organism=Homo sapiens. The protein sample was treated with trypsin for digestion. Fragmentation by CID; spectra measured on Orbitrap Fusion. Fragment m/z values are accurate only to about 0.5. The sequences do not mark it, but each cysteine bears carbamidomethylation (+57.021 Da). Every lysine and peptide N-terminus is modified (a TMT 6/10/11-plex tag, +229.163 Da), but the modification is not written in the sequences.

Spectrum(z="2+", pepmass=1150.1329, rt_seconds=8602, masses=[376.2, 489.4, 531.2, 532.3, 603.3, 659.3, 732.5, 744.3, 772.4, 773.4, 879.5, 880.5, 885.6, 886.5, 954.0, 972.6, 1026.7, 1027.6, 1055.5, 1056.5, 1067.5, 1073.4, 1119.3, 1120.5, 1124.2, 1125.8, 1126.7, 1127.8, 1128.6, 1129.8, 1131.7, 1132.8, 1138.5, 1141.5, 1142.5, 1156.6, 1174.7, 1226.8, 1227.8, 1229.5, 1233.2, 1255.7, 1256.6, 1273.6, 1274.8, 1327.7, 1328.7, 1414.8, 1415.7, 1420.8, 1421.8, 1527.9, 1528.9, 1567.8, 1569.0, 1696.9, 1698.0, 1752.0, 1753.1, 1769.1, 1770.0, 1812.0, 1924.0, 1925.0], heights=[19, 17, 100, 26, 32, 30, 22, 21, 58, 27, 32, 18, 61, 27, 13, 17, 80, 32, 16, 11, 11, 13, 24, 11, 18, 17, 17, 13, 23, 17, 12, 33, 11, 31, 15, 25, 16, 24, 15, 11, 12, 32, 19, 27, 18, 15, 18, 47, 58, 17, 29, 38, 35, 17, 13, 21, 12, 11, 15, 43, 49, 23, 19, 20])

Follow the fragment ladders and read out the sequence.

For precursor m/z 1150.1329 and charge 2+: neutral mass 2298.251 Da.

y series, read from the C-terminus, beginning at water plus a proton (19.018):
y1 376.2: +357.2 = K(+229.16)
y2 489.4: +113.2 = L/I
y3 603.3: +113.9 = N
y4 732.5: +129.2 = E
y5 879.5: +147.0 = F
y6 1026.7: +147.2 = F
y7 1125.8: +99.1 = V
y8 1226.8: +101.0 = T
y9 1327.7: +100.9 = T
y10 1414.8: +87.1 = S
y11 1527.9: +113.1 = L/I
y13 1769.1: +241.2 = maybe L/I + Q; order not shown
Step from the final y ion to the whole peptide (MH+): 530.2 = maybe D + W, after taking off the terminal +229.16; order not shown

Here is the b series, read from the N-terminus and starting from a proton (1.007):
b? 531.2: +530.2 = maybe D + W, after taking off the terminal +229.16; order not shown
b? 659.3: +128.1 = Q
b? 772.4: +113.1 = L/I
b? 885.6: +113.2 = L/I
b? 972.6: +87.0 = S
b? 1174.7: +202.1 = maybe A + M, or D + S, or T + T; order not shown
b? 1273.6: +98.9 = V
b? 1420.8: +147.2 = F
b? 1567.8: +147.0 = F
b? 1696.9: +129.1 = E
b? 1924.0: +227.1 = maybe A + R, or L/I + N, or Q + V; order not shown
What is left from the last b ion to MH+ less water: 357.2 = K(+229.16)

Result: [gap 530.2]QLLSTTVFFENLK, incomplete where a mass is shown. Leu and Ile weigh the same, so both are written L.

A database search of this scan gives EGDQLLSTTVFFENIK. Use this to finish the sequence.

(+229.16)-EGD accounts for the 530.2 gap (calc. 530.254).
The whole peptide comes to 2298.251 Da, against 2298.251 measured.

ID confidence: very strong, 99%
Ion assignments: 531.2 = b3 | 1026.7 = y6 | 885.6 = b6 | 772.4 = b5 | 1770.0 = y13 isotope | 1414.8 = y10 | 1769.1 = y13 | 1527.9 = y11 | 1528.9 = y11 isotope | 1255.7 = b10-18 | 1027.6 = y6 isotope | 603.3 = y3 | 879.5 = y5 | 1141.5 = prec-18^2+ | 659.3 = b4 | 886.5 = b6 isotope | 773.4 = b5 isotope | 1273.6 = b10 | 532.3 = b3 isotope | 1156.6 = b9-18 | 1226.8 = y8 | 732.5 = y4 | 1696.9 = b13 | 744.3 = a5 | 1925.0 = b15 isotope | 376.2 = y1 | 1924.0 = b15 | 1274.8 = b10 isotope | 880.5 = y5 isotope | 972.6 = b7 | 1125.8 = y7 | 1567.8 = b12 | 1420.8 = b11 | 489.4 = y2 | 1055.5 = b8-18 | 1174.7 = b9 | 1227.8 = y8 isotope | 1327.7 = y9 | 1698.0 = b13 isotope | 1056.5 = b8-18 isotope | 1752.0 = y13-17